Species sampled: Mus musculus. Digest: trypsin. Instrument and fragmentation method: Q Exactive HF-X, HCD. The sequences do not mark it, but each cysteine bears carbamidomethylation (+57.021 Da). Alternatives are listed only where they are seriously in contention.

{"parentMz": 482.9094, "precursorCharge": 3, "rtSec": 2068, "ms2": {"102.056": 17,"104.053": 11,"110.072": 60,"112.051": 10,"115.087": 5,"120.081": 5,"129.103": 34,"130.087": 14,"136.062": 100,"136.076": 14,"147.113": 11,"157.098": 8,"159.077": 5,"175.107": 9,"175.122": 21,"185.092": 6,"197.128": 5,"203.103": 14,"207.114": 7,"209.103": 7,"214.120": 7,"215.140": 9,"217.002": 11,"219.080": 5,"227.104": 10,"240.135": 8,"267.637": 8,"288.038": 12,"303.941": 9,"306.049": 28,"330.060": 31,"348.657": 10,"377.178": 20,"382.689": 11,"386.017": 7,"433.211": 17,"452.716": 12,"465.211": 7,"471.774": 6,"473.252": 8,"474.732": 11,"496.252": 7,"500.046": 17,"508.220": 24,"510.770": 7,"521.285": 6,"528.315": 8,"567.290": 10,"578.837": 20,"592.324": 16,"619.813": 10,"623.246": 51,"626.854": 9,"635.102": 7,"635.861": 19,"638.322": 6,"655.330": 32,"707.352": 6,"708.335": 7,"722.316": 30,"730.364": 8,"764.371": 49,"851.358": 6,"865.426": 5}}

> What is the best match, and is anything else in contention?
HASRDELAASAYR
Match probability: 99%
Close rivals: -

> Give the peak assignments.
immonium E at 102.056; immonium H at 110.072; immonium Y at 136.076; y1 at 175.122; b2 at 209.103; b6(2+) at 348.657; y4 at 496.252; y5 at 567.290; y11(2+) at 619.813; y6 at 638.322; y12(2+) at 655.330
Probably mixed in: EKNQPEVDMSDR (3+), giving y3 at 377.178; y4 at 508.220; y5 at 623.246; y6 at 722.316; y7 at 851.358